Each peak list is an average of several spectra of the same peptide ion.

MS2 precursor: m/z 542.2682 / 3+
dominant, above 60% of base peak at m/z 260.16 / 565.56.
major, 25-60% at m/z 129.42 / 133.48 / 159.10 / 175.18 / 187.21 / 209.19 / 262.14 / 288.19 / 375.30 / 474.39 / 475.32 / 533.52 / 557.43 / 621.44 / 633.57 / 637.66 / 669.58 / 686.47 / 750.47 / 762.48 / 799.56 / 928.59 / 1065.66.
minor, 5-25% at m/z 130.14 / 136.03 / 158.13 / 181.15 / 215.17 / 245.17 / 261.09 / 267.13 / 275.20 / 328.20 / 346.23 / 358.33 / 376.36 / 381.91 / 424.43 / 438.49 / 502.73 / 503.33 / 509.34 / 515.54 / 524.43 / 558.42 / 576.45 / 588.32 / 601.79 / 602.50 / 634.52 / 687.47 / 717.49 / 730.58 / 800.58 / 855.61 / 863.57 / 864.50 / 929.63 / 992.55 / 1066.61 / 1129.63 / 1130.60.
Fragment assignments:
- 175.18: y_1
- 262.14: y_2
- 375.30: y_3
- 474.39: y_4
- 621.44: y_5
- 750.47: y_6
- 863.57: y_7
- 992.55: y_8
- 1129.63: y_9
- 565.56: y_9^2
- 669.58: y_11^2
- 288.19: b_2
- 381.91: b_6^2
- 438.49: b_7^2
- 576.45: b_9^2
- 158.13: y_1-NH3
- 245.17: y_2-NH3
- 358.33: y_3-NH3
- 260.16: a_2
- 762.48: y_12^2 or b_6
- 159.10: immonium W
- 376.36: y_3+i
- 864.50: y_7+i
- 1130.60: y_9+i
Best match: TWAHHELEM[Oxidation]VLSR (near certain, 99%)
Modifications: oxidation on M9 | Chemical formula: C71H109N21O21S | Bond coverage: 10 of 12

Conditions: The specimen is from Zea mays. The technique used to fragment the peptides was HCD. Expect fragment mass errors of up to 0.5 m/z.